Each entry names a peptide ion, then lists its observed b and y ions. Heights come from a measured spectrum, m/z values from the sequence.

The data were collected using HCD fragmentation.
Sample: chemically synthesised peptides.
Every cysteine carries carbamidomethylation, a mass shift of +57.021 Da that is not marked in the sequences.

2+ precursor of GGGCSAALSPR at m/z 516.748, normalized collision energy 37
115.050 [0.08] (b2)
172.072 [0.09] (b3)
175.119 [0.11] (y1)
272.172 [0.19] (y2)
332.102 [0.04] (b4)
359.204 [0.40] (y3)
431.216 [0.02] (y8²⁺)
472.288 [0.38] (y4)
543.325 [0.70] (y5)
614.362 [0.62] (y6)
701.394 [1.00] (y7)
861.425 [0.07] (y8)
918.446 [0.04] (y9)

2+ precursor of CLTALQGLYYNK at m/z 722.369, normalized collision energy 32
147.113 [0.18] (y1)
261.156 [0.60] (y2)
274.122 [0.91] (b2)
375.170 [0.79] (b3)
424.219 [0.62] (y3)
443.227 [0.03] (y7²⁺)
446.207 [0.26] (b4)
499.769 [0.02] (y8²⁺)
559.291 [0.10] (b5)
587.282 [0.68] (y4)
687.349 [0.02] (b6)
700.366 [0.12] (y5)
744.371 [0.04] (b7)
757.388 [0.83] (y6)
857.455 [0.03] (b8)
885.446 [0.42] (y7)
998.531 [0.56] (y8)
1069.568 [0.45] (y9)
1170.615 [1.00] (y10)
1283.699 [0.04] (y11)

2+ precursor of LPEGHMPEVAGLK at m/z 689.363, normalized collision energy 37
147.113 [0.37] (y1)
211.144 [0.13] (b2)
260.197 [0.10] (y2)
317.218 [0.25] (y3)
340.187 [0.05] (b3)
388.255 [0.24] (y4)
397.208 [0.11] (b4)
446.205 [0.03] (b8²⁺)
487.324 [0.16] (y5)
491.263 [0.08] (y9²⁺)
495.739 [0.02] (b9²⁺)
519.774 [0.13] (y10²⁺)
534.267 [0.11] (b5)
584.295 [0.07] (y11²⁺)
616.366 [0.04] (y6)
632.821 [0.44] (y12²⁺)
665.308 [0.22] (b6)
713.419 [1.00] (y7)
844.460 [0.39] (y8)
891.403 [0.06] (b8)
981.519 [0.10] (y9)
990.471 [0.04] (b9)
1038.540 [0.17] (y10)
1061.508 [0.04] (b10)
1118.530 [0.16] (b11)
1167.583 [0.13] (y11)
1264.635 [0.05] (y12)

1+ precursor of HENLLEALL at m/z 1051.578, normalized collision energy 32
267.109 [0.49] (b2)
381.152 [0.53] (b3)
494.236 [1.00] (b4)
607.320 [0.78] (b5)
736.362 [0.74] (b6)
807.400 [0.86] (b7)
920.484 [0.57] (b8)

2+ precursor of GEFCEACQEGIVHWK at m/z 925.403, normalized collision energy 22
147.113 [0.05] (y1)
333.192 [0.43] (y2)
334.140 [0.06] (b3)
470.251 [0.66] (y3)
494.170 [0.10] (b4)
569.319 [0.42] (y4)
623.213 [0.15] (b5)
682.404 [0.05] (y5)
694.250 [0.17] (b6)
739.425 [0.36] (y6)
758.837 [0.48] (y12²⁺)
759.311 [0.16] (b13²⁺)
832.371 [1.00] (y13²⁺)
852.351 [0.15] (b14²⁺)
854.281 [0.11] (b7)
868.468 [0.18] (y7)
896.893 [0.05] (y14²⁺)
982.339 [0.12] (b8)
996.526 [0.15] (y8)
1111.382 [0.22] (b9)
1156.557 [0.44] (y9)
1168.403 [0.05] (b10)
1227.594 [0.43] (y10)
1281.487 [0.16] (b11)
1356.636 [0.22] (y11)
1380.556 [0.32] (b12)
1517.615 [0.35] (b13)
1703.694 [0.09] (b14)

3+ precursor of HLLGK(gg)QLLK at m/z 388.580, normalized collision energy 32
147.113 [0.66] (y1)
251.150 [1.00] (b2)
260.197 [0.40] (y2)
332.200 [0.02] (b5²⁺)
364.234 [0.29] (b3)
372.242 [0.02] (y5²⁺)
373.281 [0.21] (y3)
396.230 [0.02] (b6²⁺)
421.256 [0.16] (b4)
501.340 [0.19] (y4)
663.394 [0.02] (b5)
743.477 [0.08] (y5)
791.452 [0.03] (b6)
904.536 [0.02] (b7)

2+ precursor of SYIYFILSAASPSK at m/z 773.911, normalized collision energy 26
147.113 [0.03] (y1)
234.145 [0.04] (y2)
251.103 [0.89] (b2)
331.198 [0.43] (y3)
364.187 [0.67] (b3)
418.230 [0.57] (y4)
489.267 [0.18] (y5)
527.250 [0.18] (b4)
560.304 [0.27] (y6)
647.336 [0.80] (y7)
674.318 [0.21] (b5)
760.420 [0.81] (y8)
787.403 [0.19] (b6)
873.504 [0.71] (y9)
900.487 [0.08] (b7)
1020.572 [0.90] (y10)
1058.556 [0.02] (b9)
1129.593 [0.04] (b10)
1183.636 [1.00] (y11)
1296.720 [0.21] (y12)

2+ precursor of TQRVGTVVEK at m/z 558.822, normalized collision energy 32
147.113 [0.57] (y1)
230.114 [0.08] (b2)
276.155 [0.43] (y2)
322.180 [0.04] (b6²⁺)
371.714 [0.10] (b7²⁺)
375.224 [0.19] (y3)
386.215 [0.09] (b3)
421.248 [0.05] (b8²⁺)
485.283 [0.03] (b4)
508.298 [0.04] (y9²⁺)
632.361 [0.06] (y6)
643.352 [0.23] (b6)
731.430 [0.06] (y7)
742.421 [1.00] (b7)
841.489 [0.93] (b8)
887.531 [0.04] (y8)
970.532 [0.73] (b9)

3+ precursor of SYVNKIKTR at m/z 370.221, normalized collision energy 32
175.119 [0.18] (y1)
251.103 [0.09] (b2)
276.167 [0.20] (y2)
323.224 [0.17] (y5²⁺)
380.245 [0.46] (y6²⁺)
404.262 [0.73] (y3)
429.780 [0.44] (y7²⁺)
511.311 [0.15] (y8²⁺)
517.346 [1.00] (y4)
645.441 [0.51] (y5)
759.484 [0.42] (y6)

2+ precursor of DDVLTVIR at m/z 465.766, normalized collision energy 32
175.119 [0.25] (y1)
231.061 [0.39] (b2)
288.203 [0.07] (y2)
330.130 [0.22] (b3)
387.271 [0.15] (y3)
488.319 [0.83] (y4)
601.403 [1.00] (y5)
700.472 [0.22] (y6)

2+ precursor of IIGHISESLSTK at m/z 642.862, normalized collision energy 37
147.113 [0.30] (y1)
227.175 [0.10] (b2)
248.160 [0.33] (y2)
284.197 [0.02] (b3)
335.193 [0.42] (y3)
421.256 [0.42] (b4)
448.277 [0.08] (y4)
501.267 [0.33] (y9²⁺)
529.777 [0.31] (y10²⁺)
534.340 [0.16] (b5)
535.309 [0.21] (y5)
586.320 [0.15] (y11²⁺)
621.372 [0.04] (b6)
664.351 [0.13] (y6)
750.414 [0.05] (b7)
751.383 [1.00] (y7)
837.446 [0.10] (b8)
864.467 [0.76] (y8)
950.531 [0.02] (b9)
1001.526 [0.07] (y9)
1037.563 [0.01] (b10)
1058.548 [0.43] (y10)
1171.632 [0.03] (y11)